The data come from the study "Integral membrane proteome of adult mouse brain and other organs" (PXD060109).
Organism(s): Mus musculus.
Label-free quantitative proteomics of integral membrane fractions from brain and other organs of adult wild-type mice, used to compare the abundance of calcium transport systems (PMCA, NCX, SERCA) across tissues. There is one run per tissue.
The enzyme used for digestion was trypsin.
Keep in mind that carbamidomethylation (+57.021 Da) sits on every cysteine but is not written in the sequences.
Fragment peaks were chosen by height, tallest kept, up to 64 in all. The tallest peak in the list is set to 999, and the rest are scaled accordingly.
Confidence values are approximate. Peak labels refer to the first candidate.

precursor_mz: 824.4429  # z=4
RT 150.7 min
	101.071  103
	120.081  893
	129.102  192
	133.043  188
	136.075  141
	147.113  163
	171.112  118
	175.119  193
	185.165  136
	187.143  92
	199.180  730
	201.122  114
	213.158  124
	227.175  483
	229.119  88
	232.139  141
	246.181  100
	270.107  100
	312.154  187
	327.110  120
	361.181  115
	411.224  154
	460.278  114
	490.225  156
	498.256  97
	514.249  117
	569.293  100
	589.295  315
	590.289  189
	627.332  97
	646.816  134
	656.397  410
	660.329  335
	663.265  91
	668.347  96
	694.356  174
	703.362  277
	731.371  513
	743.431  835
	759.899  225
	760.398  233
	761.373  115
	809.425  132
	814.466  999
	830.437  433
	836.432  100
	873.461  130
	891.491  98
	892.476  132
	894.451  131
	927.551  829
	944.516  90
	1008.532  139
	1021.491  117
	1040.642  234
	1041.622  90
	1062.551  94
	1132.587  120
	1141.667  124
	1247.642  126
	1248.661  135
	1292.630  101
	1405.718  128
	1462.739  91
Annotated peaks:
120.081,imm F
129.102,y1-H2O
133.043,imm C(cam)
147.113,y1
171.112,internal VA
185.165,internal LV-CO
199.180,a2
201.122,internal LS
213.158,internal LV
227.175,b2
246.181,y2
312.154,internal DVP
411.224,internal PVDV
460.278,y4
627.332,b6
656.397,y6
694.356,b13-H2O(2+)
703.362,b13(2+)
743.431,y7
759.899,b14(2+)
760.398,b14(2+) iso1
809.425,b15(2+)
814.466,y8
830.437,y16-H2O(2+)
873.461,b17(2+)
927.551,y9
1021.491,b9
1040.642,y10
1141.667,y11
1247.642,b11
1405.718,b13
Candidate: ILADDVPCHLLSALVAGFCTTLLASPVDVVK
P(correct): 99%
Other possibilities: none
Mods: only the fixed ones
Elemental formula: C148H244N36O44S2
Precursor mass error: +0.6 ppm
Bonds covered: 17 of 30
Protein's organism: Mus musculus
Observed mass: 3293.742 Da